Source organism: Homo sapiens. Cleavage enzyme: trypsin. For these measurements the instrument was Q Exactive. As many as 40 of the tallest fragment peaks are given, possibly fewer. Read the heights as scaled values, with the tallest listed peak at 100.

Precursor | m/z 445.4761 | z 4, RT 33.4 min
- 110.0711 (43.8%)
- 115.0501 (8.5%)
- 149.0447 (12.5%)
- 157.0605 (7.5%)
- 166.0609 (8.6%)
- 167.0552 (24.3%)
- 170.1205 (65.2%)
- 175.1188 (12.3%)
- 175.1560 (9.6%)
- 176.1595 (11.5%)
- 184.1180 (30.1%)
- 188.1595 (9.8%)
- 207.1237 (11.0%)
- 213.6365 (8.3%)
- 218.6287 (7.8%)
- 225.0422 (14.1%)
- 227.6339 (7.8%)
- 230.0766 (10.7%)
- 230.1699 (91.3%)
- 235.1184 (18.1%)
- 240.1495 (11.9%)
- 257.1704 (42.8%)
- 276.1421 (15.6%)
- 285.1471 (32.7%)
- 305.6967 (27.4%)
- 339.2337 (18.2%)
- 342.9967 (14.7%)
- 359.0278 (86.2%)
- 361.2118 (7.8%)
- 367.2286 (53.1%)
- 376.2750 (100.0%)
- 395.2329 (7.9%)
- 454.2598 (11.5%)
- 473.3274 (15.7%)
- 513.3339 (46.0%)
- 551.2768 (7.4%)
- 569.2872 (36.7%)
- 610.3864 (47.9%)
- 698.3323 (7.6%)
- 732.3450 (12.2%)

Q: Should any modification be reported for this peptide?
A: Yes; a TMT 6/10/11-plex tag on the N-terminus and a TMT 6/10/11-plex tag on K12.

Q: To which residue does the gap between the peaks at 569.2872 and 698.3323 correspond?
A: The gap amounts to 129.0451; the matching residue is glutamate (E) at residue mass 129.0426.

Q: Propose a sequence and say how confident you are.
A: [+229.1629]-HSDENDGGQPHK[+229.1629]
Probability: 0.99

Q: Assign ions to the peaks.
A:
m/z 110.0711: imm(H)
m/z 115.0501: int(GG)
m/z 184.1180: b1++
m/z 207.1237: int(PH-CO)
m/z 218.6287: b2-H2O++
m/z 227.6339: b2++
m/z 230.0766: int(ND)
m/z 230.1699: whole tag
m/z 235.1184: int(PH)
m/z 257.1704: y2++
m/z 276.1421: b3-H2O++
m/z 285.1471: b3++
m/z 305.6967: y3++
m/z 339.2337: a1
m/z 361.2118: y4-NH3++
m/z 367.2286: b1
m/z 376.2750: y1
m/z 454.2598: b2
m/z 513.3339: y2
m/z 551.2768: b3-H2O
m/z 569.2872: b3
m/z 610.3864: y3
m/z 698.3323: b4

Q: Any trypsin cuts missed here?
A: No missed cleavages.